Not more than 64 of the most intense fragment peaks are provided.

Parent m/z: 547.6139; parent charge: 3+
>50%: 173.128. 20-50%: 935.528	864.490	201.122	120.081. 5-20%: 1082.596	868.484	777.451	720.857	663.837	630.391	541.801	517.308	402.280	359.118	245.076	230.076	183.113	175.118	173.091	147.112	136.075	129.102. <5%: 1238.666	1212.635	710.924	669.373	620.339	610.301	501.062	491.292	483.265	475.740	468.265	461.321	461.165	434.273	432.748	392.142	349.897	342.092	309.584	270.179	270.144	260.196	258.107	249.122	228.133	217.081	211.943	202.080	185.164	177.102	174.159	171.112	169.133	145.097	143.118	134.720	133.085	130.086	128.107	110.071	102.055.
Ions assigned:
175.12 y1
402.28 y3
517.31 y4
630.39 y5
777.45 y6
864.49 y7
432.75 y7++
935.53 y8
468.27 y8++
1082.60 y9
541.80 y9++
663.84 y11++
720.86 y12++
201.12 b2
183.11 b2-H2O
173.13 a2
202.08 int NN[+0.9840]-CO
217.08 int N[+0.9840]Q[+0.9840]-CO
228.13 int LN
230.08 int NN[+0.9840]
245.08 int N[+0.9840]Q[+0.9840]
359.12 int NN[+0.9840]Q[+0.9840]
392.14 int N[+0.9840]Q[+0.9840]F
120.08 imm F
First choice: SLNN[+0.9840]Q[+0.9840]FASFIDKVR, high
Molecular formula: C73H113N19O24
Calculated mass: 1639.8206 Da
Explained intensity: 69%
Protein match: Keratin, type II cytoskeletal 1 (KRT1, P04264)
Organism: Homo sapiens
Order not fixed by the main ion series: S1-L2, N4-Q5, K12-V13

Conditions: Source species: Homo sapiens. Experimental condition: material: ancient dental calculus. The protein sample was treated with trypsin for digestion.